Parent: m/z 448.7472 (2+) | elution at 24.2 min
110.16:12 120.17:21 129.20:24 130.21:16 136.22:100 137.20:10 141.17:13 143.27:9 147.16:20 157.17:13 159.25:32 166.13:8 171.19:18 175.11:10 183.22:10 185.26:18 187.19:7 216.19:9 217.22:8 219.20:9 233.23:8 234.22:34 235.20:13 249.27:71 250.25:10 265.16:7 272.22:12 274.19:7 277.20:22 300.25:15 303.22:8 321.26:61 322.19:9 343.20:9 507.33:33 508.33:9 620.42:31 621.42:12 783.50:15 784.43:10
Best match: IYLWSSK
Assignment confidence: firm, 99%
Elemental formula: C44H65N9O11
Calculated monoisotopic mass: 895.4804 Da
Intensity explained: 63%
Bond coverage: 6 of 6
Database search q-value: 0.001
Protein match: Heat shock protein 83 (412150, A0A7M7R608)
Protein positions: 278-284
Taxon: Apis mellifera
Order taken from the database: none
Ion assignments:
129.20 y1-H2O
136.22 imm(Y)
147.16 y1
159.25 imm(W)
216.19 y2-H2O
234.22 y2
249.27 a2
277.20 b2
303.22 y3-H2O
321.26 y3
507.33 y4
508.33 y4 isotope
620.42 y5
621.42 y5 isotope
783.50 y6

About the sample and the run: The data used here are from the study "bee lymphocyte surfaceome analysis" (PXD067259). The sample originates from Apis mellifera. Proteolysis was carried out with trypsin. Measured on Orbitrap Exploris 240 (HCD). Fragment tolerance: 0.5 m/z.